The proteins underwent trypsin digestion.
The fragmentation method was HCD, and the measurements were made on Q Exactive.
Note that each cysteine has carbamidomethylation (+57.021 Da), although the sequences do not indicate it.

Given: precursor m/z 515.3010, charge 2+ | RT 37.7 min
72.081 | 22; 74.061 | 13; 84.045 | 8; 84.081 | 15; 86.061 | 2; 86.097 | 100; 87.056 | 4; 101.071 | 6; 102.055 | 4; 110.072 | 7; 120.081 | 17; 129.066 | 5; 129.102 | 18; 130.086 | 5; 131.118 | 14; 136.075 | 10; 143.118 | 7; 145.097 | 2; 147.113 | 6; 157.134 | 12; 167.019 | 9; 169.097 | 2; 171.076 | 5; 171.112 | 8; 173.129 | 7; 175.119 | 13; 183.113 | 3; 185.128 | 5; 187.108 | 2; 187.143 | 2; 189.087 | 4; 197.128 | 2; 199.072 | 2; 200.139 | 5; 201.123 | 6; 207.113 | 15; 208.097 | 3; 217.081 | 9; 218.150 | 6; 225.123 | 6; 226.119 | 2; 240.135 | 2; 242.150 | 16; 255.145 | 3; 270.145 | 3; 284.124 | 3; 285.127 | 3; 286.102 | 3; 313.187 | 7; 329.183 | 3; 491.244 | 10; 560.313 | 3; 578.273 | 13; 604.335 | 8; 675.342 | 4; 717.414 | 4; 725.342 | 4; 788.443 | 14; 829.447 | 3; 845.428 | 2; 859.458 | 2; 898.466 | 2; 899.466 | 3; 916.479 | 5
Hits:
* LQALLGSEAK: 0.99
Modifications: none
Molecular formula: C45H80N12O15
Monoisotopic mass: 1028.5866 Da
Error: +0.8 ppm
Bonds covered: 6 of 9
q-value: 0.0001
Neutral mass: 1028.587 Da
Ion assignments:
imm. L/I	86.097
y1-H2O	129.102
b2	242.150
imm. K-NH3	84.081
y5	491.244
y6	604.335
imm. E-H2O	84.045
b3	313.187
y2-NH3	201.123
y1	147.113
imm. Q	101.071
y2	218.150
b2-NH3	225.123
y2-H2O	200.139
y1-NH3	130.086
y7	717.414
imm. E	102.055
y3-H2O	329.183